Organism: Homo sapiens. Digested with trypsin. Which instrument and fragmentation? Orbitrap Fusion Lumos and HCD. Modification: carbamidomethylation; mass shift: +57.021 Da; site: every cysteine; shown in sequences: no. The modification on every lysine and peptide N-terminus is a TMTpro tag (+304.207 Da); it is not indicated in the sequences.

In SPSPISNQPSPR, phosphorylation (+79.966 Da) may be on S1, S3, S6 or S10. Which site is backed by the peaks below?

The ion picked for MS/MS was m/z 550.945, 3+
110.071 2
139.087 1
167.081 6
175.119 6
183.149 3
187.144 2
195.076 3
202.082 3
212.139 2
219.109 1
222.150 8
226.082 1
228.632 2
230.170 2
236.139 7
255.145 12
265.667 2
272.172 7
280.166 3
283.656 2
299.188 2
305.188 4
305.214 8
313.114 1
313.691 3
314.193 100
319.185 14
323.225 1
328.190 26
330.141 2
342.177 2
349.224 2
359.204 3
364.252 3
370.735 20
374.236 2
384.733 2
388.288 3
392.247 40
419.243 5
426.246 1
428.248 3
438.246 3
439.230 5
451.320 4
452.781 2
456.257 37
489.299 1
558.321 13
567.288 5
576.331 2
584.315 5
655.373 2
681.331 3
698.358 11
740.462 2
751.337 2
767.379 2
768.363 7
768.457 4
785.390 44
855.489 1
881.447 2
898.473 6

S3 bears the modification, and the peptide is SPS(+79.97)PISNQPSPR. The evidence from b1 at 392.247 and b2 at 489.299 fits S3 and not S1. Localization to S3 is in line with y7 at 785.390 and y8 at 898.473; localization to S6 is not. Evidence: y4 at 456.257, y6 at 698.358 and y7 at 785.390. Fits S3. Does not fit S10.

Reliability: 0.99
Peak annotations: 175.119 is y1 | 202.082 is int. SN | 228.632 is y4++ | 255.145 is y2-NH3 | 272.172 is y2 | 283.656 is y5-H2O++ | 305.214 is whole tag | 330.141 is int. SNQ | 342.177 is y3-NH3 | 359.204 is y3 | 364.252 is a1 | 392.247 is b1 | 438.246 is y4-H2O | 439.230 is y4-NH3 | 456.257 is y4 | 489.299 is b2 | 558.321 is b3-H3PO4 | 567.288 is y5-NH3 | 584.315 is y5 | 655.373 is b4-H3PO4 | 681.331 is y6-NH3 | 698.358 is y6 | 767.379 is y7-H2O | 768.363 is y7-NH3 | 768.457 is b5-H3PO4 | 785.390 is y7 | 855.489 is b6-H3PO4 | 881.447 is y8-NH3 | 898.473 is y8